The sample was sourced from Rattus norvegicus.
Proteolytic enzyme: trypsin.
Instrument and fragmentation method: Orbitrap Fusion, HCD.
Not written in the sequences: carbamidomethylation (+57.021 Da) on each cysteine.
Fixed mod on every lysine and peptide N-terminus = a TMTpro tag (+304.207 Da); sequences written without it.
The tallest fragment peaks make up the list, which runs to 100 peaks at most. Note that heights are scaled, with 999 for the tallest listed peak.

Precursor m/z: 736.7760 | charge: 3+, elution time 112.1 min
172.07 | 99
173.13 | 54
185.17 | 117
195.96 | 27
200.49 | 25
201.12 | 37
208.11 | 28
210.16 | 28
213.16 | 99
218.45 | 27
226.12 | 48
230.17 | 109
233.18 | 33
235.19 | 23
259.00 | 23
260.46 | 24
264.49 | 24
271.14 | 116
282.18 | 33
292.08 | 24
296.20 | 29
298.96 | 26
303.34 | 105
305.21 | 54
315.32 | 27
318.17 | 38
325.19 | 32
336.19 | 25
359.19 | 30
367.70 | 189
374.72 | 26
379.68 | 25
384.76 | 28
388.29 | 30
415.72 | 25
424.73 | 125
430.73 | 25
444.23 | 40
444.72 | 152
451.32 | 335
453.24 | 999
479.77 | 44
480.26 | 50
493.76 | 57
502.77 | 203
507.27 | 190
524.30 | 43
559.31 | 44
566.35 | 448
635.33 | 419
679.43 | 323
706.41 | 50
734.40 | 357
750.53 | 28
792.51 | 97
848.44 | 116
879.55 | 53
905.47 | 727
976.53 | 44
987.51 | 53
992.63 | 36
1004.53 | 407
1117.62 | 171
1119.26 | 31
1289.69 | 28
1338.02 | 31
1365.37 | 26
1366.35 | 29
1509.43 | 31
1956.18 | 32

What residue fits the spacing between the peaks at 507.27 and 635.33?
Gap 128.06: glutamine (Q), residue mass 128.06.

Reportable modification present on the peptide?
No, none.

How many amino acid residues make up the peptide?
It has 15 residues.

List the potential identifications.
SDQVNGVLVLSLLDK 0.99

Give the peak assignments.
NG internal 172.07
LS-CO internal 173.13
VL-CO internal 185.17
LS internal 201.12
VL internal 213.16
VNG internal 271.14
whole tag 305.21
y1 451.32
b2 507.27
y2 566.35
b3 635.33
y3 679.43
a4 706.41
b4 734.40
y4 792.51
b5 848.44
y5 879.55
b6 905.47
a7 976.53
b7-NH3 987.51
y6 992.63
b7 1004.53
b8 1117.62

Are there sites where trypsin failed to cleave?
Missed cleavages: none.

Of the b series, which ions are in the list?
b2, b3, b4, b5, b6, b7 and b8.

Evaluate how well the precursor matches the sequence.
The expected m/z is 736.7747, making the error +1.8 ppm.

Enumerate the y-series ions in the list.
y1, y2, y3, y4, y5 and y6.